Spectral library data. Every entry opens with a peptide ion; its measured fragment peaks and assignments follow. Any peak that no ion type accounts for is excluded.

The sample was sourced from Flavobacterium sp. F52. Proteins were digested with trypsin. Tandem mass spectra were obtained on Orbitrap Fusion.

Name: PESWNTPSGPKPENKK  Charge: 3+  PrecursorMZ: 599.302
<pre>
314.138  307 b3;
449.258  130 y8++;
541.305  361 y10++;
582.818  107 y11-H2O++;
591.822  233 y11++;
593.295  461 precursor-H2O+++;
593.632  876 precursor-NH3+++;
615.346  254 y5;
648.846  550 y12++;
715.299  263 b6;
741.886  307 y13++;
776.403  114 y14-H2O++;
785.401  999 y14++;
840.486  119 y7;
840.918  116 y15-H2O++;
849.921  503 y15++;
1081.595  112 y10
</pre>
Estimated confidence: 99%

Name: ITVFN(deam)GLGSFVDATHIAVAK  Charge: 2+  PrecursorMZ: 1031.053
<pre>
215.142  79 b2;
296.197  405 b3-H2O;
314.210  191 b3;
348.192  83 int(TVF);
388.255  269 y4;
433.208  56 int(FN(deam)GL);
433.279  230 a4;
461.279  183 b4;
501.335  96 y5;
576.300  280 b5;
615.309  155 b6-H2O;
633.322  554 b6;
638.396  183 y6;
714.891  92 y14++;
718.406  128 a7;
728.390  131 b7-H2O;
739.441  166 y7;
743.404  274 y15++;
746.407  212 b7;
800.915  521 y16++;
801.417  604 y16++ isotope;
803.430  88 b8;
810.480  204 y8;
865.451  61 y17-H2O++;
872.449  131 b9-H2O;
874.449  999 y17++;
914.976  57 y18-H2O++;
922.475  61 b18++;
923.985  405 y18++;
924.485  508 y18++ isotope;
925.502  346 y9;
974.501  127 y19++;
1019.522  65 b10-H2O;
1022.042  422 precursor-H2O++;
1024.574  163 y10;
1171.643  111 y11;
1258.686  85 y12;
1315.696  128 y13;
1428.785  82 y14
</pre>
Estimated confidence: 99%